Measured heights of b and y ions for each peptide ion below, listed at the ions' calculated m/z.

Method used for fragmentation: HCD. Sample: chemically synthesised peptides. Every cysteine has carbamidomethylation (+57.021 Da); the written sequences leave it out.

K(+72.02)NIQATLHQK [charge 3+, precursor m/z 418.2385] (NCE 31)
138.089 6 y2²⁺
147.113 62 y1
206.619 19 y3²⁺
263.161 2 y4²⁺
275.171 46 y2
278.658 20 b4²⁺
313.685 31 y5²⁺
315.166 95 b2
349.203 16 y6²⁺
412.230 100 y3
413.233 64 y7²⁺
428.250 73 b3
469.775 27 y8²⁺
525.314 60 y4
526.796 10 y9²⁺
556.309 48 b4
626.362 70 y5
627.346 24 b5
697.399 71 y6
825.458 9 y7

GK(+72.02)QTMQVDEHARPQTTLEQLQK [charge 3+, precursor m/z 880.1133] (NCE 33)
147.113 22 y1
258.145 100 b2
275.171 18 y2
386.203 19 b3
388.255 14 y3
487.251 10 b4
516.314 8 y4
618.292 6 b5
645.357 8 y5
706.896 8 y12²⁺
775.426 14 y13²⁺
839.947 28 y14²⁺
845.419 5 b7
859.488 5 y7
897.461 32 y15²⁺
946.995 36 y16²⁺
997.492 6 b17²⁺
1011.024 32 y17²⁺
1076.544 39 y18²⁺
1127.068 58 y19²⁺
1182.584 40 b20²⁺
1185.647 20 y10
1191.098 27 y20²⁺
1341.749 5 y11
1412.786 6 y12
1549.844 5 y13
1678.887 5 y14

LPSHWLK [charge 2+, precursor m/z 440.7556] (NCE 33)
147.113 50 y1
211.144 8 b2
260.197 13 y2
292.171 6 y4²⁺
335.687 4 y5²⁺
384.214 100 y6²⁺
435.235 5 b4
446.276 38 y3
583.335 25 y4
621.314 32 b5
670.367 65 y5
767.420 58 y6

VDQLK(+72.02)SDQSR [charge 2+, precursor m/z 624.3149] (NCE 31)
175.119 15 y1
215.103 26 b2
262.151 10 y2
343.161 57 b3
372.200 2 b6²⁺
390.210 27 y3
396.696 7 y6²⁺
453.238 5 y7²⁺
456.245 10 b4
505.237 18 y4
517.267 3 y8²⁺
574.781 2 y9²⁺
592.269 100 y5
656.361 4 b5
743.393 1 b6
792.385 96 y6
858.420 1 b7
905.469 50 y7
1033.527 14 y8
1148.554 13 y9

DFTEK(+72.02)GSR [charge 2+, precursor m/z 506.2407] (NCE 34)
175.119 27 y1
260.148 2 y4²⁺
262.151 4 y2
263.103 16 b2
319.172 33 y3
324.669 1 y5²⁺
364.150 3 b3
375.193 4 y6²⁺
448.727 2 y7²⁺
519.289 50 y4
648.331 46 y5
749.379 100 y6

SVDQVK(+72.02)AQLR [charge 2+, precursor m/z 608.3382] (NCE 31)
175.119 100 y1
187.108 46 b2
288.203 51 y2
302.135 14 b3
344.211 7 y5²⁺
416.262 15 y3
430.193 14 b4
457.775 1 y7²⁺
487.299 44 y4
529.262 9 b5
687.415 55 y5
729.378 7 b6
786.483 49 y6
914.542 7 y7
928.473 1 b8
1029.569 44 y8